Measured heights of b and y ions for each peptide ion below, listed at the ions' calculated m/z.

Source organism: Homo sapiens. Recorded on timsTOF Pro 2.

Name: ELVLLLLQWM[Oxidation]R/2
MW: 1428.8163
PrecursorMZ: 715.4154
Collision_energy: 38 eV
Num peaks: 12
322.15 27 y2
342.20 43 b3
455.29 73 b4
508.23 54 y3
568.37 56 b5
636.29 51 y4
681.45 71 b6
749.38 100 y5
794.54 55 b7
862.46 66 y6
975.54 77 y7
1088.63 79 y8

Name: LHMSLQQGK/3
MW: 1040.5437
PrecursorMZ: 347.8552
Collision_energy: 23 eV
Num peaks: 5
251.15 65 b2
332.19 71 y3
382.19 100 b3
469.22 73 b4
660.37 64 y6

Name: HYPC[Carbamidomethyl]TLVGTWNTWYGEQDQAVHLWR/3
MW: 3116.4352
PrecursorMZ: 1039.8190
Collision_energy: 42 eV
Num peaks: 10
301.13 94 b2
611.34 74 y4
669.83 93 y11++
715.83 100 b12++
781.45 21 y6
871.41 58 b7
909.51 69 y7
1024.53 38 y8
1029.48 44 b9
1409.16 61 y23++

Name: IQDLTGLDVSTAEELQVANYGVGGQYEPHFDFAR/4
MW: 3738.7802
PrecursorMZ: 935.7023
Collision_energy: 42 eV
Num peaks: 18
470.26 100 b4
591.27 40 y9++
655.30 60 y10++
683.81 57 y11++
712.32 53 y12++
741.41 51 b7
871.90 6 y15++
889.43 54 y7
928.92 49 y16++
955.51 58 b9
964.44 60 y17++
1013.97 52 y18++
1018.47 60 y8
1042.54 6 b10
1078.00 6 y19++
1134.55 24 y20++
1423.64 13 y12
1472.71 31 b14

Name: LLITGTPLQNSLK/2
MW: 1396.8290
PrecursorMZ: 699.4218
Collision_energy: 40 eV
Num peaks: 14
227.18 14 b2
340.26 10 b3
347.23 13 y3
441.31 20 b4
461.27 31 y4
498.33 13 b5
589.33 21 y5
599.38 24 b6
702.41 7 y6
799.47 100 y7
900.51 27 y8
957.54 41 y9
1058.58 48 y10
1171.67 11 y11

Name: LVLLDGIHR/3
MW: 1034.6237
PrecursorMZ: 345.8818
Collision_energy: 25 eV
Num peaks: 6
326.24 60 b3
425.26 52 y3
482.28 77 y4
597.31 100 y5
710.39 53 y6
823.48 4 y7

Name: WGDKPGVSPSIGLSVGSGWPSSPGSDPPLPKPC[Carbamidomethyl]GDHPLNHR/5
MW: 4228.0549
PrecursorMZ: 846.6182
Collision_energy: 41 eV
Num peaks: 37
312.18 32 y2
387.21 63 y6++
426.22 28 y3
487.23 32 b4
591.30 69 b12++
601.78 54 y10++
636.36 27 y5
641.30 37 b6
647.84 33 b13++
691.36 40 b14++
714.35 95 y12++
740.37 33 b7
769.40 53 b16++
770.89 15 y13++
773.42 5 y6
812.92 45 b17++
819.42 53 y14++
827.40 55 b8
841.43 30 b18++
867.95 100 y15++
888.44 51 y7
934.47 36 b19++
968.98 33 y17++
983.00 36 b20++
997.49 12 y18++
1011.49 35 b10
1026.51 42 b21++
1046.01 51 y19++
1089.53 57 y20++
1124.57 38 b11
1181.57 42 y22++
1181.59 11 b12
1202.55 38 y10
1294.68 10 b13
1381.71 18 b14
1480.78 17 b15
1514.26 5 b31++

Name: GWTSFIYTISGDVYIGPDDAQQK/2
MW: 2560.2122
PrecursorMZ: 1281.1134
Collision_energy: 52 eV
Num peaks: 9
579.26 55 b5
692.34 73 b6
801.37 53 y7
858.40 100 y8
956.45 60 b8
971.48 98 y9
1156.57 85 b10
1405.66 44 y13
1492.69 61 y14

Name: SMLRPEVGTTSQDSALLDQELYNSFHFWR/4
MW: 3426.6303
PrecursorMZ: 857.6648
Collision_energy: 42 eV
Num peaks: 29
332.16 8 b3
486.25 88 b9++
488.26 72 b4
497.24 37 y7++
508.27 58 y3
578.77 72 y8++
585.32 28 b5
645.33 50 y4
699.83 64 y10++
714.36 19 b6
763.86 22 y11++
792.39 45 y5
813.43 55 b7
821.38 47 y12++
837.41 100 b16++
870.45 49 b8
877.92 99 y13++
879.43 66 y6
934.46 65 y14++
971.50 76 b9
993.47 56 y7
1015.50 80 b19++
1071.01 38 y17++
1072.55 84 b10
1136.56 78 b21++
1159.58 23 b11
1178.55 55 y19++
1229.08 49 y20++
1402.66 24 b13